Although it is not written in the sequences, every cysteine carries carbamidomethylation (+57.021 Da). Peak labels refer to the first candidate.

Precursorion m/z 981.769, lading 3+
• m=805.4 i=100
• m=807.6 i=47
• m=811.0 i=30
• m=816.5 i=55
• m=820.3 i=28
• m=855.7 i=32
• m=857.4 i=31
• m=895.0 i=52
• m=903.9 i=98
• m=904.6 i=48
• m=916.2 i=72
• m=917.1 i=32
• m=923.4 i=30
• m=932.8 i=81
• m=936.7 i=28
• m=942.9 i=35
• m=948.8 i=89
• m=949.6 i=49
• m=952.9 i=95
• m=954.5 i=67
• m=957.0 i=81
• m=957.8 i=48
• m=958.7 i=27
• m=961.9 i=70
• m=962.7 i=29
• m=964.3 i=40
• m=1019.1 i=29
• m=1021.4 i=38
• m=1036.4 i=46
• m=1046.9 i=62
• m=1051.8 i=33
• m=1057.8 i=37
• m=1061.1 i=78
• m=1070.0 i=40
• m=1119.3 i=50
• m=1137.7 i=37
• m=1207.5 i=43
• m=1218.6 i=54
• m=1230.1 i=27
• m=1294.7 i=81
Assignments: {"805.4": "y7", "1021.4": "y9 +SE", "1207.5": "y11 +GE", "1294.7": "y12 +S", "855.7": "y17^2", "903.9": "y18^2 +P", "954.5": "y19^2 +T", "1046.9": "y22^2 +GGA", "1036.4": "b11", "961.9": "b21^2", "1070.0": "b23^2 +SE", "1218.6": "b26^2 +PEA", "811.0": "y16-18^2", "820.3": "y16^2 or b19-98^2"}
Putative IDs:
1) HSS[Phospho]TGDSVGGATPATGSVSGESEPEATFLK	very low
2) HS[Phospho]STGDSVGGATPATGSVSGESEPEATFLK	very low
3) HSSTGDS[Phospho]VGGATPATGSVSGESEPEATFLK	very low
4) HSST[Phospho]GDSVGGATPATGSVSGESEPEATFLK	very low
The doubt is over which residue is modified.
Species: Mus musculus
Neutral mass: 2942.285 Da

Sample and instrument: Taxon: Mus musculus. Experimental condition: material: secondary neurospheres (neural stem cells). The proteins had been digested by trypsin. Tandem mass spectra were obtained on LTQ Orbitrap. MS2 resolution: low (0.5 m/z tolerance).